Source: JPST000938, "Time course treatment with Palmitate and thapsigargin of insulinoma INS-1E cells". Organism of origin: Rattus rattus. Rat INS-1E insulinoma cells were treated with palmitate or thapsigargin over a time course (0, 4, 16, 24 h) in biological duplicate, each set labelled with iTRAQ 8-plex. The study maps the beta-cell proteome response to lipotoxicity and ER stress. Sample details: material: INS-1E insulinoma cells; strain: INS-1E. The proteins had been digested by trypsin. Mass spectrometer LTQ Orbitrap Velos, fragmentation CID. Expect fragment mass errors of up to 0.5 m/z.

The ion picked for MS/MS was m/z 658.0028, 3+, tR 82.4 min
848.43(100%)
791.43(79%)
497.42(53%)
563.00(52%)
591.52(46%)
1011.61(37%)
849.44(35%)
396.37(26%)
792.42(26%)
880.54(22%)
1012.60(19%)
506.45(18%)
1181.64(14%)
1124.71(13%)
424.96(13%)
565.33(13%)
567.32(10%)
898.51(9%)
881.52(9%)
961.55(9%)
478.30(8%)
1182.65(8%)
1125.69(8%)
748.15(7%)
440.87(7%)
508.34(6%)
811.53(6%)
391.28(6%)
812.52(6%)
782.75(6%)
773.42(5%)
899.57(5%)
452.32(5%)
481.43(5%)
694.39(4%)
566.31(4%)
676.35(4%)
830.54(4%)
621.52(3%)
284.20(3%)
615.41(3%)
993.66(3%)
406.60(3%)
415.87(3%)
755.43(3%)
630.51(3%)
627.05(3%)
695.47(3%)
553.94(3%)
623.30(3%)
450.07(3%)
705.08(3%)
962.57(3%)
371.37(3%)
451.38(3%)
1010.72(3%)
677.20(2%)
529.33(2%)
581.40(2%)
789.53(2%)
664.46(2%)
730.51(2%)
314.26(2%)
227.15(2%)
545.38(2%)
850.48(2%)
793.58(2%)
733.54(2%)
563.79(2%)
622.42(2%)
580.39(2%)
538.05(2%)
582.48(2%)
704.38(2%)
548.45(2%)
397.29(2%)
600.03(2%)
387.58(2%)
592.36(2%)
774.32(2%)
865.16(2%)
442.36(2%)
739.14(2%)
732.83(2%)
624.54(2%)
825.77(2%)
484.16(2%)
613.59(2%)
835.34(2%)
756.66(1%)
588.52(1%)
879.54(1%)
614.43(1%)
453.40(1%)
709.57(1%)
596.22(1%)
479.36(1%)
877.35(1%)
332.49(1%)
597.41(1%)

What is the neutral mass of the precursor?
1970.987 Da [(m/z − 1.00728) × 3].

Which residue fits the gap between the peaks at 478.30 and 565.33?
The gap amounts to 87.03; the matching residue is serine (S) at residue mass 87.03.

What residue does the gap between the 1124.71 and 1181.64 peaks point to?
Measured gap 56.93 versus residue mass 57.02: a match to glycine (G).

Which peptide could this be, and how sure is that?
[iTRAQ8plex]-FDPFSLLGPESSSER
Chance of being right: 0.99
Close rivals: none found

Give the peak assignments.
y3 (391.28), y4 (478.30), y5 (565.33), y6 (694.39), y7^2+ (396.37), y8 (848.43), y8^2+ (424.96), y9 (961.55), y9^2+ (481.43), y11^2+ (581.40), b1 (452.32), b2 (567.32), b3 (664.46), b4 (811.53), b5 (898.51), b6 (1011.61), b6^2+ (506.45), b7 (1124.71), b7^2+ (563.00), b8 (1181.64), b8^2+ (591.52), b11^2+ (748.15), y6-H2O (676.35), y7-H2O (773.42), b5-H2O (880.54), b6-H2O (993.66), y7 or b12^2+ (791.43), b1 13C (453.40), y4 13C (479.36), y5 13C (566.31), y7-H2O 13C (774.32), y8 13C (849.44), b5-H2O 13C (881.52), y9 13C (962.57), b6 13C (1012.60), b7 13C (1125.69), b8 13C (1182.65)

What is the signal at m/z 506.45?
What appears at m/z 506.45 is b6^2+, namely the first 6 residues (FDPFSL), charge 2+.

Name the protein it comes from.
KIAA1671 homolog (Kiaa1671, A0A0G2JZ88, Rattus norvegicus), residues 937 to 951; the same sequence is also encoded elsewhere (other genes: 1).

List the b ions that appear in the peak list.
b1, b2, b3, b4, b5, b6, b7, b8 and b11.